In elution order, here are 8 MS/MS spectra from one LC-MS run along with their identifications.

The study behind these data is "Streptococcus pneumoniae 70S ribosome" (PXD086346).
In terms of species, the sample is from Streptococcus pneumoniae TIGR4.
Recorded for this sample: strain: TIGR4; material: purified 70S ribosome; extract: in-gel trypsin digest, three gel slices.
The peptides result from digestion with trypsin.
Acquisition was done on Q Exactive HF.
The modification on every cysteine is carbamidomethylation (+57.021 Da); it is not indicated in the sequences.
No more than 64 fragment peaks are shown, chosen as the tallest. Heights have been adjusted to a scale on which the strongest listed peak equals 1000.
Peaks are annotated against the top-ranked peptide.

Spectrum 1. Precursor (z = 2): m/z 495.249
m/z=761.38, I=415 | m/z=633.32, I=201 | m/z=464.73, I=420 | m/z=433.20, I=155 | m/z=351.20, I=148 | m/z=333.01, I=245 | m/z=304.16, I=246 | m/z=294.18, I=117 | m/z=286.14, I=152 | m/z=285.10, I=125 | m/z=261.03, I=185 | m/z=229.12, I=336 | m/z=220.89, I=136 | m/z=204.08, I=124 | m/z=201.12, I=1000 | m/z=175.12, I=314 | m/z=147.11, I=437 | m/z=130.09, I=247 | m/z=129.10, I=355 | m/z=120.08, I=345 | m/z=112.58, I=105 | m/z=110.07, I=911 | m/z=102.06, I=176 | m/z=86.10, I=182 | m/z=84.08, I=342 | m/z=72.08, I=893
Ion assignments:
- 175.12: y(1)
- 304.16: y(2)
- 433.20: y(3)
- 633.32: y(5)
- 761.38: y(7)
- 229.12: b(2)
- 286.14: b(3)
- 201.12: a(2)
- 72.08: immonium V
- 86.10: immonium L/I
- 102.06: immonium E
Assignment: VEGASLEER [0.99]
Formula: C40H68N12O17 | Calculated monoisotopic mass: 988.4825 Da | Bond coverage: 6 of 8 | Neutral mass: 988.483 Da

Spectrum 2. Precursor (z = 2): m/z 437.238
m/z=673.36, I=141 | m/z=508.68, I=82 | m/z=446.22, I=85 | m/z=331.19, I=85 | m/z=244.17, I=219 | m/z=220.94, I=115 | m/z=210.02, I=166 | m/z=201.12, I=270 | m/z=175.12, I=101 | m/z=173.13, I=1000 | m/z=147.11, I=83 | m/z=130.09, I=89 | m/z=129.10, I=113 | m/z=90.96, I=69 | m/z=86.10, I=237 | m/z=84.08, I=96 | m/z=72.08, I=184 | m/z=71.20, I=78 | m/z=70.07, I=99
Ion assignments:
- 147.11: y(1)
- 244.17: y(2)
- 331.19: y(3)
- 446.22: y(4)
- 673.36: y(6)
- 201.12: b(2)
- 129.10: y(1)-H2O
- 130.09: y(1)-NH3
- 173.13: a(2)
- 70.07: immonium P
- 72.08: immonium V
- 84.08: immonium K-NH3
- 86.10: immonium L/I
Assignment: SLVQDSPK [0.99]
Formula: C37H64N10O14 | Calculated monoisotopic mass: 872.4603 Da | Bond coverage: 5 of 7 | Neutral mass: 872.461 Da

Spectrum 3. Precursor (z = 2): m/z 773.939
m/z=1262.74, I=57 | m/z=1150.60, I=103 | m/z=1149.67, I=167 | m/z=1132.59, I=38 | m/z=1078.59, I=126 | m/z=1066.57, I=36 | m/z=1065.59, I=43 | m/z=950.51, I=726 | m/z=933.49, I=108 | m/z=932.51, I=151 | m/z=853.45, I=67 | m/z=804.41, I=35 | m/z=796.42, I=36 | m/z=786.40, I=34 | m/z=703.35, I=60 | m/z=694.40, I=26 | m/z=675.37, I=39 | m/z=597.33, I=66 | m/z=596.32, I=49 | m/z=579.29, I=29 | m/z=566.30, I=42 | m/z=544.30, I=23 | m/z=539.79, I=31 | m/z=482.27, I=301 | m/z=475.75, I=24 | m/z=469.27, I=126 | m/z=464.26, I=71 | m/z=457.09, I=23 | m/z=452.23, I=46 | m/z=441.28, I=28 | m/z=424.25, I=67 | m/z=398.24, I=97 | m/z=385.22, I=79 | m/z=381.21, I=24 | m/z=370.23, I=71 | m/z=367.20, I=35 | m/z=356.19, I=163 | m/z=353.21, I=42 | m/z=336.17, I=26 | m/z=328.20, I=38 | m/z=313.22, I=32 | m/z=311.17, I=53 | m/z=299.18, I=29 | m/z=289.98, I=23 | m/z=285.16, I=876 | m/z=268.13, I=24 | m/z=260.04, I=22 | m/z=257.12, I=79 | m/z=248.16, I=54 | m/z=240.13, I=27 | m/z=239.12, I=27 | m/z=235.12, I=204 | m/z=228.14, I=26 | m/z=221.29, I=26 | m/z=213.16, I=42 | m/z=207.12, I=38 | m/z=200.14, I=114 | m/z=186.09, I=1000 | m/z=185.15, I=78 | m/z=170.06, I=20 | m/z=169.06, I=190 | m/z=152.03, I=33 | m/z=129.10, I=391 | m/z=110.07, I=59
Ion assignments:
- 248.16: y(2)
- 385.22: y(3)
- 482.27: y(4)
- 596.32: y(5)
- 796.42: y(7)
- 853.45: y(8)
- 950.51: y(9)
- 475.75: y(9) 2+
- 1078.59: y(10)
- 539.79: y(10) 2+
- 1262.74: y(12)
- 186.09: b(2)
- 285.16: b(3)
- 398.24: b(4)
- 469.27: b(5)
- 1065.59: b(11)
- 129.10: y(1)-H2O
- 367.20: y(3)-H2O
- 464.26: y(4)-H2O
- 579.29: y(5)-NH3
- 932.51: y(9)-H2O
- 933.49: y(9)-NH3
- 1132.59: y(11)-NH3
- 169.06: b(2)-NH3
- 268.13: b(3)-NH3
- 381.21: b(4)-NH3
- 441.28: a(5)
- 200.14: int(AK)
- 207.12: int(PH-CO)
- 213.16: int(VI)
- 235.12: int(PH)
- 313.22: int(IAK)
- 336.17: int(PHT)
- 110.07: immonium H
- 170.06: b(2)-NH3 13C
Assignment: GQVIAKPGSINPHTK [0.99]
Formula: C68H115N21O20 | Calculated monoisotopic mass: 1545.8627 Da | Bond coverage: 11 of 14 | Neutral mass: 1545.863 Da

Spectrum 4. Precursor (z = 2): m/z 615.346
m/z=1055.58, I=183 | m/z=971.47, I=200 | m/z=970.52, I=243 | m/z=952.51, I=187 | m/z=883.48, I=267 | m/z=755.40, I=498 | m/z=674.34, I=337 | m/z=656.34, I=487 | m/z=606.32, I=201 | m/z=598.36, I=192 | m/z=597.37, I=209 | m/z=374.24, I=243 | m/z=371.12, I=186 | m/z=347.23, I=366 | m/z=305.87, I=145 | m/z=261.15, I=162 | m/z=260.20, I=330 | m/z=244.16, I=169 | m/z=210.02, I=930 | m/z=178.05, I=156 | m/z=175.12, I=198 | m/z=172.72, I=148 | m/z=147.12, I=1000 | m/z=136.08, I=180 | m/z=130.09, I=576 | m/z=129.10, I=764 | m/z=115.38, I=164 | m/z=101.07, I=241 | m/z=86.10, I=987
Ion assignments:
- 260.20: y(2)
- 347.23: y(3)
- 656.34: b(5)
- 755.40: b(6)
- 883.48: b(7)
- 129.10: y(1)-H2O
- 130.09: y(1)-NH3
- 86.10: immonium L/I
- 101.07: immonium Q
Assignment: EREQLVQSIK [0.90]
Formula: C52H92N16O18 | Calculated monoisotopic mass: 1228.6776 Da | Bond coverage: 4 of 9 | Neutral mass: 1228.677 Da

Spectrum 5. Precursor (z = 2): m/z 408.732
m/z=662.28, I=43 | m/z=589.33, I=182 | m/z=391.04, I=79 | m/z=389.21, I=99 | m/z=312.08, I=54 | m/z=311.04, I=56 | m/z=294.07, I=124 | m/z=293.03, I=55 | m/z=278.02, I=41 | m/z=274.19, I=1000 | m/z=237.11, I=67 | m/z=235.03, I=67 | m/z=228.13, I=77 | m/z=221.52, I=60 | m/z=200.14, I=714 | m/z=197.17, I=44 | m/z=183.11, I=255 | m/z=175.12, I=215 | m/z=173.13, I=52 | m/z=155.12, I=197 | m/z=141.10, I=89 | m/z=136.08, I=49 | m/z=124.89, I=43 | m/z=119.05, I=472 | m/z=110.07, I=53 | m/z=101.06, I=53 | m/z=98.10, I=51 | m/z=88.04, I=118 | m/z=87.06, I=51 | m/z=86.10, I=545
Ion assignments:
- 175.12: y(1)
- 274.19: y(2)
- 389.21: y(3)
- 589.33: y(5)
- 228.13: b(2)
- 87.06: a(1)
- 200.14: a(2)
- 86.10: immonium L/I
- 88.04: immonium D
Assignment: NLSLDVR [0.95]
Formula: C34H61N11O12 | Calculated monoisotopic mass: 815.4501 Da | Bond coverage: 4 of 6 | Neutral mass: 815.449 Da

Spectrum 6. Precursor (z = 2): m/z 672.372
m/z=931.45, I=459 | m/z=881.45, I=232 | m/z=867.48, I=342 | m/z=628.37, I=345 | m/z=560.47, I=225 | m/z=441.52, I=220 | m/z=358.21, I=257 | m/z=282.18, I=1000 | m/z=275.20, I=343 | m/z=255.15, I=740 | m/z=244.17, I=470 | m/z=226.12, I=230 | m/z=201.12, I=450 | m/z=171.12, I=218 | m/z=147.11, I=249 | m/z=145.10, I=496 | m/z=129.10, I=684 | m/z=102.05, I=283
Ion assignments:
- 147.11: y(1)
- 358.21: y(3)
- 931.45: y(9)
- 201.12: b(2)
- 129.10: y(1)-H2O
Assignment: ISVIGNGM[Oxidation]VVNPK [0.90]
Formula: C58H102N16O18S | Calculated monoisotopic mass: 1342.7279 Da | Bond coverage: 4 of 12 | Neutral mass: 1342.729 Da

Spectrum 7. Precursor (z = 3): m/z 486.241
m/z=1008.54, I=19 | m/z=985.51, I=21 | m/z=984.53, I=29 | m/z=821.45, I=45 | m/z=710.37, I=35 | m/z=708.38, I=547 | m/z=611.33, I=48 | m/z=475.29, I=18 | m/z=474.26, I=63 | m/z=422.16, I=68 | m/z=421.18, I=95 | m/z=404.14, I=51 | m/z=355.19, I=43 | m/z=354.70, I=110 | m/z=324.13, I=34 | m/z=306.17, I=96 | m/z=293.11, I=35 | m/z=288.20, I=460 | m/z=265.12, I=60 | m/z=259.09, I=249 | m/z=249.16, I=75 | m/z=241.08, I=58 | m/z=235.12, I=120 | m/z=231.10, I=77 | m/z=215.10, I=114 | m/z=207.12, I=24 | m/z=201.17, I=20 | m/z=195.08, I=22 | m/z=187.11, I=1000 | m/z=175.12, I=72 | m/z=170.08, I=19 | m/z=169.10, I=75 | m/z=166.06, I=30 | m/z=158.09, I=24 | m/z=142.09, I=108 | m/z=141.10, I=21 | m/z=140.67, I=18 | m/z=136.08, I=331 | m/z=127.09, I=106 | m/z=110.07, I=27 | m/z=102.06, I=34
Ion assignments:
- 175.12: y(1)
- 288.20: y(2)
- 474.26: y(4)
- 611.33: y(5)
- 306.17: y(5) 2+
- 708.38: y(6)
- 354.70: y(6) 2+
- 821.45: y(7)
- 984.53: y(8)
- 215.10: b(2)
- 158.09: y(1)-NH3
- 187.11: a(2)
- 207.12: int(PH-CO)
- 231.10: int(EE-CO)
- 235.12: int(PH)
- 241.08: int(EE-H2O)
- 259.09: int(EE)
- 265.12: int(EY-CO)
- 293.11: int(EY)
- 324.13: int(HAD)
- 404.14: int(EEY-H2O)
- 422.16: int(EEY)
- 102.06: immonium E
- 110.07: immonium H
- 136.08: immonium Y
Assignment: DVEEYIPHADLR [0.99]
Formula: C64H97N17O22 | Calculated monoisotopic mass: 1455.6994 Da | Bond coverage: 8 of 11 | Neutral mass: 1455.701 Da

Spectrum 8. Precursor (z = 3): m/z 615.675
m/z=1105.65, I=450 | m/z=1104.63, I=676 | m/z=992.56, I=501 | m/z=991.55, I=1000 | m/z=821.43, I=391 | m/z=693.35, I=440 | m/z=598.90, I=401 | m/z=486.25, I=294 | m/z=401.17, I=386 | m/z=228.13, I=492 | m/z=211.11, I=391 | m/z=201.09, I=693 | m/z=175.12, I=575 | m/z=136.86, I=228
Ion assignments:
- 175.12: y(1)
- 693.35: y(5)
- 991.55: y(8)
- 1104.63: y(9)
- 228.13: b(2)
- 211.11: b(2)-NH3
- 201.09: int(EA)
- 401.17: int(EAAE)
Assignment: VQEAAEILGLKEFLER [0.90]
Formula: C83H137N21O26 | Calculated monoisotopic mass: 1844.0044 Da | Bond coverage: 5 of 15 | Neutral mass: 1844.003 Da